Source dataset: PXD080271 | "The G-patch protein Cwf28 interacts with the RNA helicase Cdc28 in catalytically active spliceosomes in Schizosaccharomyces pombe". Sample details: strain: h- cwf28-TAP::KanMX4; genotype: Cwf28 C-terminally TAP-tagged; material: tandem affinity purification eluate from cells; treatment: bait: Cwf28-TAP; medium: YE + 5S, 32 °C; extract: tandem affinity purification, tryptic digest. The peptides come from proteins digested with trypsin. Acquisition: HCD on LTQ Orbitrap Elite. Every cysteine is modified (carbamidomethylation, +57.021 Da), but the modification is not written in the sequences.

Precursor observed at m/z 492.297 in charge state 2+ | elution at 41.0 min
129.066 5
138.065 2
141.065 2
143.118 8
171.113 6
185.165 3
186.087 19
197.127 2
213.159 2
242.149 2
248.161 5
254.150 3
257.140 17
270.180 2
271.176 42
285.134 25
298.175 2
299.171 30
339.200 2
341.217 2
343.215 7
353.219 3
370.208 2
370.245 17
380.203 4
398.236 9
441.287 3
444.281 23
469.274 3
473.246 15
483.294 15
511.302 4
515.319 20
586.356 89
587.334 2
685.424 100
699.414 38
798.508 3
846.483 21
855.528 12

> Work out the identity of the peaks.
248.161  y2+ +TK
444.281  y4+ +PV
515.319  y5+ +A
586.356  y6+ +A
685.424  y7+ +V
343.215  y7++
798.508  y8+ +L
855.528  y9+ +G
129.066  b2+ +GA
186.087  b3+ +G
299.171  b4+ +L
398.236  b5+ +V
469.274  b6+ +A
271.176  a4+
370.245  a5+
483.294  precursor-H2O++
143.118  GL-CO internal
171.113  GL internal
185.165  LV-CO internal
197.127  PV internal
213.159  LV internal
242.149  AGL internal
270.180  GLV internal
298.175  PVT internal
339.200  VAAP internal
341.217  AGLV internal

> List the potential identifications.
GAGLVAAPVTK, probability 0.99
Likely interfering peptide: HFLLPSNR (2+, m/z 492.27): b2+ 285.134, y4+ 473.246, b4+ 511.302, y6+ 699.414, y7+ 846.483